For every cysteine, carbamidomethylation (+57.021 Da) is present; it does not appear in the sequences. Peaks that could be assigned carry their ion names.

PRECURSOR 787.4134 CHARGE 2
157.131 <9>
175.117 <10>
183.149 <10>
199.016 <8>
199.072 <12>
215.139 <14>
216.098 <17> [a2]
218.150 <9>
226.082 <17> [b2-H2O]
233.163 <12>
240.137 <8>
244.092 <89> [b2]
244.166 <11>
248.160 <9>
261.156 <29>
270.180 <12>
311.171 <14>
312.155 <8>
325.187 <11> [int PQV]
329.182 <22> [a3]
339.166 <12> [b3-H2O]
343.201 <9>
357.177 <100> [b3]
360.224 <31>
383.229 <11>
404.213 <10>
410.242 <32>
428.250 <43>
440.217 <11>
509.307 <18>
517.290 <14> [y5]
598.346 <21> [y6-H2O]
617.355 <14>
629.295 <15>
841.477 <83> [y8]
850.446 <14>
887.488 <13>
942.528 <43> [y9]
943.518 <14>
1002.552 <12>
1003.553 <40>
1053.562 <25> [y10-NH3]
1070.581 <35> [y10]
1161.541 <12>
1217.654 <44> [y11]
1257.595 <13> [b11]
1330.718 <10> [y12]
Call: NELFQTPQVEAGIK
Confidence in the match: 0.99
Runners-up: none
PTMs: none; Calculated monoisotopic mass: 1572.8148 Da; Explained intensity: 54%; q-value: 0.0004; Measured neutral mass: 1572.812 Da

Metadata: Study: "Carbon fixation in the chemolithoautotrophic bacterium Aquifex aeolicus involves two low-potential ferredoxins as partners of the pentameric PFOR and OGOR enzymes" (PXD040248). This one is from Aquifex aeolicus. Recorded for this sample: strain: VF5; material: cells; medium: SME mineral medium with thiosulfate under H2/CO2; time: late exponential phase; extract: total protein extract (5% SDS), S-Trap digestion. Enzyme used for proteolysis: trypsin. Instrument: Q Exactive, HCD.